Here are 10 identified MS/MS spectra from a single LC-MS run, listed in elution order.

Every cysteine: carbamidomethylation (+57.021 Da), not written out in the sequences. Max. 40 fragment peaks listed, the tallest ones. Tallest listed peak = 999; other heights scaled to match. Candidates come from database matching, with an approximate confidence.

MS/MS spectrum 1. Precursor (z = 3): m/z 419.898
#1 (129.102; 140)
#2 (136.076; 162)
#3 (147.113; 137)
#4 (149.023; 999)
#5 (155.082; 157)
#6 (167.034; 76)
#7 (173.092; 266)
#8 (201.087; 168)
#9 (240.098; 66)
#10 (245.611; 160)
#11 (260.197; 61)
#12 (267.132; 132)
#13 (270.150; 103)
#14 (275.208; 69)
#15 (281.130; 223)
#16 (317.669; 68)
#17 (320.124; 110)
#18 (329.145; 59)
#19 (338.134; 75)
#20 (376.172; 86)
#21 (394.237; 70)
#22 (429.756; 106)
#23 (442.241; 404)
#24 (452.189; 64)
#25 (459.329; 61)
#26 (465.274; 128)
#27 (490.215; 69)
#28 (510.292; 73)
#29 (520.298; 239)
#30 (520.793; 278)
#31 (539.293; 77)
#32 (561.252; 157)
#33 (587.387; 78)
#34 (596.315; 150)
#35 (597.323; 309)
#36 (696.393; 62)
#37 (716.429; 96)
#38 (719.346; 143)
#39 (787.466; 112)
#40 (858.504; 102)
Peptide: AEQAAAEQALKK
P(correct): 99%
Calculated mass: 1256.6725 Da
Cleavages seen: 9 of 11
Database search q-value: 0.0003
Neutral mass: 1256.672 Da
Interpreted peaks:
- 147.11: y1+ +K
- 275.21: y2+ +K
- 459.33: y4+ +AL
- 587.39: y5+ +Q
- 716.43: y6+ +E
- 787.47: y7+ +A
- 394.24: y7++
- 858.50: y8+ +A
- 429.76: y8++
- 465.27: y9++ +A
- 201.09: b2+ +AE
- 329.15: b3+ +Q
- 129.10: y1-H2O+
- 520.30: y10-H2O++
- 520.79: y10-NH3++
- 173.09: a2+

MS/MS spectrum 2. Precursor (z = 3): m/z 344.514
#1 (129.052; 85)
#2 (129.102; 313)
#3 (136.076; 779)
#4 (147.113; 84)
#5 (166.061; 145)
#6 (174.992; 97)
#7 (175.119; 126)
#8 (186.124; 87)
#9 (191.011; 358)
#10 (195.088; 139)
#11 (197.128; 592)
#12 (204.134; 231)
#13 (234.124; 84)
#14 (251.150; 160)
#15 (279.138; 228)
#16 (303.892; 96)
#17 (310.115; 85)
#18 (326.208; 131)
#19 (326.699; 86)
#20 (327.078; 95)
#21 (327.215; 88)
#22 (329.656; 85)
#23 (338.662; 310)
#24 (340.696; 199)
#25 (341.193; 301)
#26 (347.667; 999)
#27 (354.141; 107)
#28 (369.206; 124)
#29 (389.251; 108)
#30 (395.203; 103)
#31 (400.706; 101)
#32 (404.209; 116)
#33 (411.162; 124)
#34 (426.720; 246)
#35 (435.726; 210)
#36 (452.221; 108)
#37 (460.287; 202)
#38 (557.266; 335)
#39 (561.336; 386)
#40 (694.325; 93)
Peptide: [-17.0265]-QLIHSEHGK
P(correct): 99%
Calculated mass: 1030.5196 Da
Cleavages seen: 6 of 8
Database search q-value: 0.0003
Neutral mass: 1030.520 Da
Interpreted peaks:
- 147.11: y1+ +K
- 204.13: y2+ +G
- 341.19: y3+ +H
- 557.27: y5+ +SE
- 279.14: y5++
- 694.33: y6+ +H
- 347.67: y6++
- 404.21: y7++ +I
- 129.10: y1-H2O+
- 186.12: y2-H2O+
- 452.22: y4-H2O+
- 338.66: y6-H2O++
- 395.20: y7-H2O++
- 197.13: a2+
- 195.09: internal-HG
- 251.15: internal-IH
- 354.14: internal-HSE
- 411.16: internal-SEHG

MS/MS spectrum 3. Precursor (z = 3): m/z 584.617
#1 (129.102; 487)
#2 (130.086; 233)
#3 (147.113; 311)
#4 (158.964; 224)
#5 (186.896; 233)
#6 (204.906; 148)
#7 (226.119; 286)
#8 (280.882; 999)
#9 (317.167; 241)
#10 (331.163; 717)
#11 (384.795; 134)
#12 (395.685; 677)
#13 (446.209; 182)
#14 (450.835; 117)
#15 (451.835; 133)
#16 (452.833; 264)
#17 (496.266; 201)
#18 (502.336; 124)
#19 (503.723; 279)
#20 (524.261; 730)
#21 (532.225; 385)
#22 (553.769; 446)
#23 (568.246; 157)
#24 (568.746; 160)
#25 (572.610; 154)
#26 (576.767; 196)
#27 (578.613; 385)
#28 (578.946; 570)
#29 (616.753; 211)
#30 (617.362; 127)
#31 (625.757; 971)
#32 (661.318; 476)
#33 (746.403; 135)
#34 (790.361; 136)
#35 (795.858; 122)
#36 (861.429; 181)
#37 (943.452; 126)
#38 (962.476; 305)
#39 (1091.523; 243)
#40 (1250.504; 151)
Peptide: RGYFHETDEDINKK
P(correct): 99%
Calculated mass: 1750.8275 Da
Cleavages seen: 8 of 13
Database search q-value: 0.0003
Neutral mass: 1750.829 Da
Interpreted peaks:
- 147.11: y1+ +K
- 502.34: y4+ +INK
- 617.36: y5+ +D
- 746.40: y6+ +E
- 861.43: y7+ +D
- 962.48: y8+ +T
- 1091.52: y9+ +E
- 524.26: b4+
- 661.32: b5+ +H
- 331.16: b5++
- 790.36: b6+ +E
- 395.69: b6++
- 446.21: b7++ +T
- 503.72: b8++ +D
- 568.25: b9++ +E
- 1250.50: b10+ +D
- 625.76: b10++
- 129.10: y1-H2O+
- 130.09: y1-NH3+
- 616.75: b10-H2O++
- 496.27: a4+
- 578.61: precursor-H2O+++
- 578.95: precursor-NH3+++
- 568.75: b9++ isotope

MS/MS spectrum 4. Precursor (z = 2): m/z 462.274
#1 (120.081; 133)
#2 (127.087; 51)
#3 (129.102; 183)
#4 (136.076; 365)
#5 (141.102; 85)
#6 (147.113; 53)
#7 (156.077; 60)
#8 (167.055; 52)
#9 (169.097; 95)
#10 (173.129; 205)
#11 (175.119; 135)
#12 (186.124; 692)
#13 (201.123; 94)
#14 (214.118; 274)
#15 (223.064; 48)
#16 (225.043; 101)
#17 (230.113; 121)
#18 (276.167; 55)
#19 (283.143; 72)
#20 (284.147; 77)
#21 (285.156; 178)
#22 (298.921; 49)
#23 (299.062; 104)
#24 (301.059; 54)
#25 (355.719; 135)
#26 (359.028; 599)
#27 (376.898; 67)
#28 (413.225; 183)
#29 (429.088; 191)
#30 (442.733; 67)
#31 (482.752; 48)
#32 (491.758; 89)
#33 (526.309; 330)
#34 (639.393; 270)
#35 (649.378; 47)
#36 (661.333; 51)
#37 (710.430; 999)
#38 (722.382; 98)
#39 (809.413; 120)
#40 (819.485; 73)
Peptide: NVAILHTR
P(correct): 99%
Calculated mass: 922.5348 Da
Cleavages seen: 6 of 7
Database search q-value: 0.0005
Neutral mass: 922.533 Da
Interpreted peaks:
- 175.12: y1+ +R
- 276.17: y2+ +T
- 413.23: y3+ +H
- 526.31: y4+ +L
- 639.39: y5+ +I
- 710.43: y6+ +A
- 355.72: y6++
- 214.12: b2+ +NV
- 285.16: b3+ +A
- 186.12: a2+

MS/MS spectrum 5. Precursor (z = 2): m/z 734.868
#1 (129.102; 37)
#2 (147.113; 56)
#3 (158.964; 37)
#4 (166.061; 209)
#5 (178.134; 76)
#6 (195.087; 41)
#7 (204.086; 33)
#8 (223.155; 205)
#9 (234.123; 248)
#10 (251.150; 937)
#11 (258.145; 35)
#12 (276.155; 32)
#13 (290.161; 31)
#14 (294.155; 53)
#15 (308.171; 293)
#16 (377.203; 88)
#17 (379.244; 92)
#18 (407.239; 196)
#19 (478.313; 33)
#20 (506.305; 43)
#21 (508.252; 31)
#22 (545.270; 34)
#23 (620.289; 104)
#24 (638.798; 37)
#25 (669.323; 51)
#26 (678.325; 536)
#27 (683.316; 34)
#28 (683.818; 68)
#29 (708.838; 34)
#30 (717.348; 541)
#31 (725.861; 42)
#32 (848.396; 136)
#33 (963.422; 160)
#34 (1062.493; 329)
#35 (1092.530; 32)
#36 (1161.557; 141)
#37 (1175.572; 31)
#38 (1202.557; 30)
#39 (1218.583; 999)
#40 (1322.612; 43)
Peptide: LHGVVDEVNETEK
P(correct): 99%
Calculated mass: 1467.7205 Da
Cleavages seen: 10 of 12
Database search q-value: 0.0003
Neutral mass: 1467.721 Da
Interpreted peaks:
- 147.11: y1+ +K
- 276.16: y2+ +E
- 377.20: y3+ +T
- 620.29: y5+ +NE
- 848.40: y7+ +EV
- 963.42: y8+ +D
- 1062.49: y9+ +V
- 1161.56: y10+ +V
- 1218.58: y11+ +G
- 678.33: y12++ +H
- 251.15: b2+ +LH
- 308.17: b3+ +G
- 407.24: b4+ +V
- 506.31: b5+ +V
- 1092.53: b10+
- 1322.61: b12+ +TE
- 129.10: y1-H2O+
- 258.15: y2-H2O+
- 669.32: y12-H2O++
- 290.16: b3-H2O+
- 1175.57: b11-H2O+
- 223.16: a2+
- 379.24: a4+
- 478.31: a5+
- 725.86: precursor-H2O++
- 195.09: internal-HG
- 294.16: internal-HGV

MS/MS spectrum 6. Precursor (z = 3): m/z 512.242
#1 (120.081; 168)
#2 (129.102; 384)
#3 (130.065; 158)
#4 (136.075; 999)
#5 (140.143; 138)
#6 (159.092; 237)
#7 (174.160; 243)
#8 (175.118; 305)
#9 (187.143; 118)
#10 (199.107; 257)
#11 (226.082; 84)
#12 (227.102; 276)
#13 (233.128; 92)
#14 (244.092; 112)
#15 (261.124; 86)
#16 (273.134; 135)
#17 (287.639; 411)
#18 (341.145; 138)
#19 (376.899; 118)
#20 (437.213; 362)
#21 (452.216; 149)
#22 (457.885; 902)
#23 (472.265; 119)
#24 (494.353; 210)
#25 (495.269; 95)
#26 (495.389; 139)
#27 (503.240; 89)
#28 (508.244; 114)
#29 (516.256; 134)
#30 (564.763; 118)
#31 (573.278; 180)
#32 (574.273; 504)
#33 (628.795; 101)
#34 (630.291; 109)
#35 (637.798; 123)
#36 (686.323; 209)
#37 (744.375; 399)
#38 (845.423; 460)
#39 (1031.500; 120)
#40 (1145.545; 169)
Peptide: YPENWTGLHFDR
P(correct): 99%
Calculated mass: 1533.7001 Da
Cleavages seen: 9 of 11
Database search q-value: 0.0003
Neutral mass: 1533.704 Da
Interpreted peaks:
- 175.12: y1+ +R
- 437.21: y3+ +FD
- 574.27: y4+ +H
- 287.64: y4++
- 744.38: y6+ +GL
- 845.42: y7+ +T
- 1031.50: y8+ +W
- 516.26: y8++
- 1145.55: y9+ +N
- 573.28: y9++
- 637.80: y10++ +E
- 686.32: y11++ +P
- 457.89: y11+++
- 261.12: b2+ +YP
- 564.76: y9-NH3++
- 628.80: y10-H2O++
- 233.13: a2+
- 199.11: internal-PE-CO
- 226.08: internal-EN-H2O
- 227.10: internal-PE
- 244.09: internal-EN
- 341.15: internal-PEN
- 120.08: F immonium
- 136.08: Y immonium
- 159.09: W immonium

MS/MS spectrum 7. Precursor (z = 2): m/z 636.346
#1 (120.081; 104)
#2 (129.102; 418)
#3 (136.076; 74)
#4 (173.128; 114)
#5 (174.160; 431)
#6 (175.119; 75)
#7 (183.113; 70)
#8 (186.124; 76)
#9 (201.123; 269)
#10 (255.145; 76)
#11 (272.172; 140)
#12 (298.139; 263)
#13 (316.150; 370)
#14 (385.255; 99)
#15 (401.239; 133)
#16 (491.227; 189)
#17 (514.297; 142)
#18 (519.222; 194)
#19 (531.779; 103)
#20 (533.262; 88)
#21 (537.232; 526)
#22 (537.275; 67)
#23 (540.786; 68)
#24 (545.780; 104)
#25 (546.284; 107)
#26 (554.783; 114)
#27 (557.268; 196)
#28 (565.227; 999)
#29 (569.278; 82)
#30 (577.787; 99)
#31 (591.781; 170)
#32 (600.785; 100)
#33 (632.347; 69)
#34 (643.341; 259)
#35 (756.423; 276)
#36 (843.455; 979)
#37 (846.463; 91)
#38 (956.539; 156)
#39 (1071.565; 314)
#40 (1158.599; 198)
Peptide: LSDISLEELPR
P(correct): 99%
Calculated mass: 1270.6769 Da
Cleavages seen: 10 of 10
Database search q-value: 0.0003
Neutral mass: 1270.677 Da
Interpreted peaks:
- 175.12: y1+ +R
- 272.17: y2+ +P
- 385.26: y3+ +L
- 514.30: y4+ +E
- 643.34: y5+ +E
- 756.42: y6+ +L
- 843.46: y7+ +S
- 956.54: y8+ +I
- 1071.57: y9+ +D
- 1158.60: y10+ +S
- 201.12: b2+ +LS
- 316.15: b3+ +D
- 255.15: y2-NH3+
- 183.11: b2-H2O+
- 298.14: b3-H2O+
- 173.13: a2+

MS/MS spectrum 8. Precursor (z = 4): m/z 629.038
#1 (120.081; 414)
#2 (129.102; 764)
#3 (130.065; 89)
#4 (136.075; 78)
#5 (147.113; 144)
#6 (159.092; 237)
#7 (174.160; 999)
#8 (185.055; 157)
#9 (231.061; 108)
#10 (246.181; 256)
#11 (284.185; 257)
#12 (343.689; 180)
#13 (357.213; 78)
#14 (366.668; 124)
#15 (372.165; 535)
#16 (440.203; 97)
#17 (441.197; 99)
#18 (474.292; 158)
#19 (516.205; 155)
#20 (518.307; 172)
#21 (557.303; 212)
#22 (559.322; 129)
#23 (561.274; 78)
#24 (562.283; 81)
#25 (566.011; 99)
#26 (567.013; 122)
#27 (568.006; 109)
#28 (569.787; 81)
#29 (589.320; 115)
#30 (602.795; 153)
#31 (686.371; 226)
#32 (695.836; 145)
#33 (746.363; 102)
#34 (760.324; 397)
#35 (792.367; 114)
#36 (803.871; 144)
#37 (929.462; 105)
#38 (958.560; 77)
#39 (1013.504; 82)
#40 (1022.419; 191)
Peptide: DDERPFFDTWM[+15.9949]KENPDVEVK
P(correct): 99%
Calculated mass: 2512.1217 Da
Cleavages seen: 13 of 19
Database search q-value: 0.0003
Neutral mass: 2512.123 Da
Interpreted peaks:
- 147.11: y1+ +K
- 246.18: y2+ +V
- 474.29: y4+ +VE
- 589.32: y5+ +D
- 686.37: y6+ +P
- 343.69: y6++
- 929.46: y8+ +EN
- 602.80: y10++ +M[+15.9949]K
- 695.84: y11++ +W
- 746.36: y12++ +T
- 803.87: y13++ +D
- 231.06: b2+ +DD
- 516.21: b4+ +ER
- 760.32: b6+ +PF
- 1022.42: b8+ +FD
- 129.10: y1-H2O+
- 357.21: y3-H2O+
- 441.20: internal-PDVE
- 120.08: F immonium
- 159.09: W immonium

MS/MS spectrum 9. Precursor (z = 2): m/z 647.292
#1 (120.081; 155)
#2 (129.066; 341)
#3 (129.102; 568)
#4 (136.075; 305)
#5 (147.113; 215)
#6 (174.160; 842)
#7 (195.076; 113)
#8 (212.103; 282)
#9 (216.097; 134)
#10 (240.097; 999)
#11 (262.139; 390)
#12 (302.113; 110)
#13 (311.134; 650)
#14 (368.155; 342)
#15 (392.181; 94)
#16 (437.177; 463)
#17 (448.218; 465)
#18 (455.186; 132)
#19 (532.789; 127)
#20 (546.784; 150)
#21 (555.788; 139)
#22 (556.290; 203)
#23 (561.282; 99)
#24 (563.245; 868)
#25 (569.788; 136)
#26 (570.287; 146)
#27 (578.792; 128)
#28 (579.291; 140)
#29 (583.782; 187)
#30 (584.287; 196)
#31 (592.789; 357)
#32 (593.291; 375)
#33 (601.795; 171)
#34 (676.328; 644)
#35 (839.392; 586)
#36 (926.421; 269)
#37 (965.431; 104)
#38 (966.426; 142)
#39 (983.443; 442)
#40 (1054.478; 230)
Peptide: [-17.0265]-QQAGSYIDWDK
P(correct): 99%
Calculated mass: 1292.5673 Da
Cleavages seen: 9 of 10
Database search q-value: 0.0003
Neutral mass: 1292.569 Da
Interpreted peaks:
- 147.11: y1+ +K
- 262.14: y2+ +D
- 448.22: y3+ +W
- 563.25: y4+ +D
- 676.33: y5+ +I
- 839.39: y6+ +Y
- 926.42: y7+ +S
- 983.44: y8+ +G
- 1054.48: y9+ +A
- 240.10: b2+ +[-17.0265]-QQ
- 311.13: b3+ +A
- 368.16: b4+ +G
- 455.19: b5+ +S
- 129.10: y1-H2O+
- 965.43: y8-H2O+
- 966.43: y8-NH3+
- 437.18: b5-H2O+
- 212.10: a2+
- 129.07: internal-AG
- 216.10: internal-AGS
- 302.11: internal-DW
- 392.18: internal-YID
- 136.08: Y immonium

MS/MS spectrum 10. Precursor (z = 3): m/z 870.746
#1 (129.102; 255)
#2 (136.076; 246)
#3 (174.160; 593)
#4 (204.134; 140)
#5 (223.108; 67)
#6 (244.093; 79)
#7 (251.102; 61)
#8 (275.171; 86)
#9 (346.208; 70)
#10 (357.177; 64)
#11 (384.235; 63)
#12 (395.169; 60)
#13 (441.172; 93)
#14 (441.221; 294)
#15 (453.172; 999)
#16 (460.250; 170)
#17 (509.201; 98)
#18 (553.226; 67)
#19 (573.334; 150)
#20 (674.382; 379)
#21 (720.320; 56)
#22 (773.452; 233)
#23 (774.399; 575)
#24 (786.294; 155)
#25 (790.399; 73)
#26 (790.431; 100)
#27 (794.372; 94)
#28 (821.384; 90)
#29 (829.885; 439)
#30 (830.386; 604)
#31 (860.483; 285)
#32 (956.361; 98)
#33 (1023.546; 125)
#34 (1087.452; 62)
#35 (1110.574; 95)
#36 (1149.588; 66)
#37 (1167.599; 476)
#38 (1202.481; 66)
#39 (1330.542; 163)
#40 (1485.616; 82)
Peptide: YSGDTDFSTLDQIGSYSVTINAAGK
P(correct): 99%
Calculated mass: 2609.2133 Da
Cleavages seen: 16 of 24
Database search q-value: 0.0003
Neutral mass: 2609.216 Da
Interpreted peaks:
- 204.13: y2+ +GK
- 275.17: y3+ +A
- 346.21: y4+ +A
- 460.25: y5+ +N
- 573.33: y6+ +I
- 674.38: y7+ +T
- 773.45: y8+ +V
- 860.48: y9+ +S
- 1023.55: y10+ +Y
- 1110.57: y11+ +S
- 1167.60: y12+ +G
- 251.10: b2+ +YS
- 786.29: b7+
- 1087.45: b10+ +STL
- 1202.48: b11+ +D
- 1330.54: b12+ +Q
- 129.10: y1-H2O+
- 1149.59: y12-H2O+
- 956.36: b9-H2O+
- 223.11: a2+
- 244.09: internal-DQ
- 357.18: internal-LDQ
- 136.08: Y immonium

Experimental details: For digestion, trypsin was used. The data come from Q Exactive HF.